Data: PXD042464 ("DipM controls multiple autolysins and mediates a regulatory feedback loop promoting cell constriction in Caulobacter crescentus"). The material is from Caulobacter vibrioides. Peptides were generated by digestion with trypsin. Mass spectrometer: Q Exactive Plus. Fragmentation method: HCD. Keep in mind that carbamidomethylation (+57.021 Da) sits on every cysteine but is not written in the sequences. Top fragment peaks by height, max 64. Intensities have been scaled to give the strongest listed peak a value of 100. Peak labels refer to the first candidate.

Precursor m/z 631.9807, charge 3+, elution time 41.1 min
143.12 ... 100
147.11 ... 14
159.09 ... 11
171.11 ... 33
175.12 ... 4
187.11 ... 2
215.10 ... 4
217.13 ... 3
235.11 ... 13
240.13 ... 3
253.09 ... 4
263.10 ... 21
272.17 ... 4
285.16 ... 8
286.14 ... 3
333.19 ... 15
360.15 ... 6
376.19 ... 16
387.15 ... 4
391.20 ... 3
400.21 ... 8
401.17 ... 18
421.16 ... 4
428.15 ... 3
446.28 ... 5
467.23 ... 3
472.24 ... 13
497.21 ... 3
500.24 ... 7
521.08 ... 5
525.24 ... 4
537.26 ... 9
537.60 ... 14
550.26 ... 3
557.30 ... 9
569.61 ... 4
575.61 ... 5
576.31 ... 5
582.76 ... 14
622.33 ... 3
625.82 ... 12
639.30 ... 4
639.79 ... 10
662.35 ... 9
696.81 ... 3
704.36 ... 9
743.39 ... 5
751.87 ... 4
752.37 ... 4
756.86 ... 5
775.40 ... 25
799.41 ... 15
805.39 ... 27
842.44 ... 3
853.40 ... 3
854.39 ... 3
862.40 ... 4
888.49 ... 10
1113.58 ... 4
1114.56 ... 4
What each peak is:
mz,ion
147.11,y1 +K
333.19,y2 +W
446.28,y3 +L
662.35,y5 +TD
799.41,y6 +H
400.21,y6 2+
1113.58,y10
625.82,y11 2+ +H
756.86,y13 2+ +FD
805.39,y14 2+ +P
537.26,y14 3+
862.40,y15 2+ +N
171.11,b2 +GI
285.16,b3 +N
391.20,y6-H2O 2+
853.40,y15-H2O 2+
143.12,a2
253.09,int(DH)
360.15,int(PFD)
497.21,int(PFDH)
159.09,immonium W
537.60,y14 3+ M+1
Interpretation: GINPFDHGSAVHTDLWK (near certain, 99%)
Calculated mass: 1892.9169 Da
Matched intensity: 54%
Backbone bonds with an ion: 10 of 16
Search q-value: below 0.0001
From protein: Sulfate adenylyltransferase subunit 2 (cysD, Q9A881)
Protein positions: 108-124
Species: Caulobacter vibrioides
Precursor neutral mass: 1892.920 Da
Probable co-eluting peptide: DFLIAQGVSSAR/2 at m/z 632.34, with y1 175.12, b2 263.10, b3 376.19, y6 576.31, y7 704.36, y9 888.49